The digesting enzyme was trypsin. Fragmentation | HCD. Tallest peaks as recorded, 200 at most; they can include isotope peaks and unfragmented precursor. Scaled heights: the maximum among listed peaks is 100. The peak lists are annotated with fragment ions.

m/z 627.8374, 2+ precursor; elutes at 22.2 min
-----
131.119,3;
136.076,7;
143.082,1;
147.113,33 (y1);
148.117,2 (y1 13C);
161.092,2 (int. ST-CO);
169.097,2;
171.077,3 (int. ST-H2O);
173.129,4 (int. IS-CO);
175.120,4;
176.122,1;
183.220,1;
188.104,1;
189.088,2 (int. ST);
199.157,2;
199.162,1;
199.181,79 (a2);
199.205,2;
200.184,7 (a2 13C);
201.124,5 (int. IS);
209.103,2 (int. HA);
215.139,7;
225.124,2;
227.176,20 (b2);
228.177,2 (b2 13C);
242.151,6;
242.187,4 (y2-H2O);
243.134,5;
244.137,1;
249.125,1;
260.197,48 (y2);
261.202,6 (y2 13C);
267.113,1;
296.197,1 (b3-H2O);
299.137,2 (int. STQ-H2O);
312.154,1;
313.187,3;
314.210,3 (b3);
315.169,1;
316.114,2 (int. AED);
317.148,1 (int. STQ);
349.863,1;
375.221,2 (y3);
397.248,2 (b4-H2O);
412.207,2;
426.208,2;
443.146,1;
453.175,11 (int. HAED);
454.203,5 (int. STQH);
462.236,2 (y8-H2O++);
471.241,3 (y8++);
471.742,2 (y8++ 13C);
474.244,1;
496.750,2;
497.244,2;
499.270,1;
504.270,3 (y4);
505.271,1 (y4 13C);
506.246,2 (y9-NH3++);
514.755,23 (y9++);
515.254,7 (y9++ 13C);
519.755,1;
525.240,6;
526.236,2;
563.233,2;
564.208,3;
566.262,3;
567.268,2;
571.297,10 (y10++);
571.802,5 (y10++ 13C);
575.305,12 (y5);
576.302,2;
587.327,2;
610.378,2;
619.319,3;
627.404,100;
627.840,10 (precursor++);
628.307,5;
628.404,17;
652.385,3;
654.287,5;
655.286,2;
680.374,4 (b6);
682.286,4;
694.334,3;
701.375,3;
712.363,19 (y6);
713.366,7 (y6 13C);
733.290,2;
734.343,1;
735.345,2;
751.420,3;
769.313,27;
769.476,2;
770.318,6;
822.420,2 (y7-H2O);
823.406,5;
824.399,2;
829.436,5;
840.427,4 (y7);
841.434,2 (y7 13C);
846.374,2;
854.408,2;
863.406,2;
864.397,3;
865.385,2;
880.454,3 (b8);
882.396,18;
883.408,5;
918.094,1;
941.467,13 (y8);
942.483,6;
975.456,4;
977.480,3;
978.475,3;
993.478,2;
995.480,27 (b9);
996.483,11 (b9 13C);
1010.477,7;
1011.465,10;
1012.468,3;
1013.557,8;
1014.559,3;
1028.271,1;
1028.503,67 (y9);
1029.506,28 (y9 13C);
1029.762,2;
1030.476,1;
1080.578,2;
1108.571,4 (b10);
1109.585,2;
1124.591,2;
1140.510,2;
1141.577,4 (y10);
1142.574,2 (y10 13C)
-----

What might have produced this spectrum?
LISTQHAEDIK (99%)

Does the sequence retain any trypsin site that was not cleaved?
The peptide contains none.

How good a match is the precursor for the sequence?
Calculated m/z: 627.8381; error: -1.1 ppm.

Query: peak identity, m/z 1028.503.
The annotation at m/z 1028.503 is y9, which stands for the last 9 residues (STQHAEDIK), charge 1+.